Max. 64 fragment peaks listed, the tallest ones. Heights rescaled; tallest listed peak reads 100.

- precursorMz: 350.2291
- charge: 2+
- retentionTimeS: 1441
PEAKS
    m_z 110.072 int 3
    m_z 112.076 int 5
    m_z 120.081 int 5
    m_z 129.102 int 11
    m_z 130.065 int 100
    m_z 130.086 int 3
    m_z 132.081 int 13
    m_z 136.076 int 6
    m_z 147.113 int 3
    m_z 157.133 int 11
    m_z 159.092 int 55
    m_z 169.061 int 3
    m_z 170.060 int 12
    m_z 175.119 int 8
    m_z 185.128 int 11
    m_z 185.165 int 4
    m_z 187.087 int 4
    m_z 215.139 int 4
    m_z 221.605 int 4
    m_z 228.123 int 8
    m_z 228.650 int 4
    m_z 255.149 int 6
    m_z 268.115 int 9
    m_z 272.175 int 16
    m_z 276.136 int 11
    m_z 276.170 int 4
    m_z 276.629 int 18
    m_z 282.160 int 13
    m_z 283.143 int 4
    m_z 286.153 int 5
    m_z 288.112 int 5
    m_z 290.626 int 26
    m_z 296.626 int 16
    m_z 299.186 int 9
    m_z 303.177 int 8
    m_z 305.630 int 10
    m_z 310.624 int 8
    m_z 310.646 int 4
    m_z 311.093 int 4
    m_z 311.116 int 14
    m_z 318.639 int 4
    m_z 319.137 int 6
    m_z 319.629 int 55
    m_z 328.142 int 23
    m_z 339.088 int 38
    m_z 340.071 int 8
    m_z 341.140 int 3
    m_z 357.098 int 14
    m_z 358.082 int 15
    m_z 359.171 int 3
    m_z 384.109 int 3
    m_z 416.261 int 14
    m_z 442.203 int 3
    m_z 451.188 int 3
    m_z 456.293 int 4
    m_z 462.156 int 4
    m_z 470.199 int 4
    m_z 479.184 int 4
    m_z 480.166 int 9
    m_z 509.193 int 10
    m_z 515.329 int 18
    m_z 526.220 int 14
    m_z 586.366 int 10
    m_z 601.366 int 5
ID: LAVLAGR
Confidence in the match: 90%
Chemical formula: C31H58N10O8 | Calculated monoisotopic mass: 698.4439 Da | Mass error: -0.4 ppm | Intensity explained: 12% | Cleavages seen: 5 of 6 | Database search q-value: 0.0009 | From protein: Histidine--tRNA ligase (hisS, P9WFV5)
Identified fragments: {"157.133": "a2", "175.119": "y1", "185.128": "b2", "286.153": "y3-NH3", "303.177": "y3", "416.261": "y4", "515.329": "y5", "586.366": "y6"}

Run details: Species listed for the study: Homo sapiens and Mycobacterium tuberculosis H37Rv. Sample conditions: material: exhaled breath condensate; extract: total protein, trypsin digest. The digesting enzyme was trypsin. Data were collected on Q Exactive HF-X.